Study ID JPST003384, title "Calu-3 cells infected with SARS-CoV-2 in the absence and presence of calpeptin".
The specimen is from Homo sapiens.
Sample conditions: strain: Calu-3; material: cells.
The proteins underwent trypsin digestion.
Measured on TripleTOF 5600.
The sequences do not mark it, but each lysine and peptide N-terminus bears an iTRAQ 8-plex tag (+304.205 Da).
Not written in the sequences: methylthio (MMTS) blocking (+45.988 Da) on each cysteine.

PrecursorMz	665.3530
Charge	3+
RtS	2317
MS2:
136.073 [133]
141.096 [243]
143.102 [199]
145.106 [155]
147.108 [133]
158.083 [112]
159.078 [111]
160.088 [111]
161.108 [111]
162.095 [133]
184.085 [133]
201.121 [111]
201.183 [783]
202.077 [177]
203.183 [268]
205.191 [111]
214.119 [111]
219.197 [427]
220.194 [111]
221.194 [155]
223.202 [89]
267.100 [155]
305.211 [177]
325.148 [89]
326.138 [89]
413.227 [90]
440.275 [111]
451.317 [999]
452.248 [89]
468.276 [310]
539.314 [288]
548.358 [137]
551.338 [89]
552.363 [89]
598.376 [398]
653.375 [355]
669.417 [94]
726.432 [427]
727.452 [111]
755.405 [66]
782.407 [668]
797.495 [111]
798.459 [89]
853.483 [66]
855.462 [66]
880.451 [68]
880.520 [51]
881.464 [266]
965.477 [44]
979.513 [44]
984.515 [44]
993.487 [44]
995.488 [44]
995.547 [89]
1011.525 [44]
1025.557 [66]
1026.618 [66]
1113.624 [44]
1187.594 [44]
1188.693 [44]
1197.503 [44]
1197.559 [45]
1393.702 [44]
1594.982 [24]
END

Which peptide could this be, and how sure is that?
YANEVNSDAGAFK
Confidence in the match: 0.99

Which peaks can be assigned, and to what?
451.317: y1; 782.407: b4; 726.432: y4; 598.376: y2; 468.276: b1; 539.314: b2; 881.464: b5; 305.211: cleaved tag; 136.073: immonium Y; 440.275: a1; 797.495: y5; 669.417: y3; 1197.559: b8

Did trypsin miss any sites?
Zero missed sites.

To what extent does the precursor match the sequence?
Calculated m/z 665.3528 implies an error of +0.3 ppm.

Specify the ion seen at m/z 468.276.
At m/z 468.276 the ion is b1, which denotes the first residue (Y), charge 1+.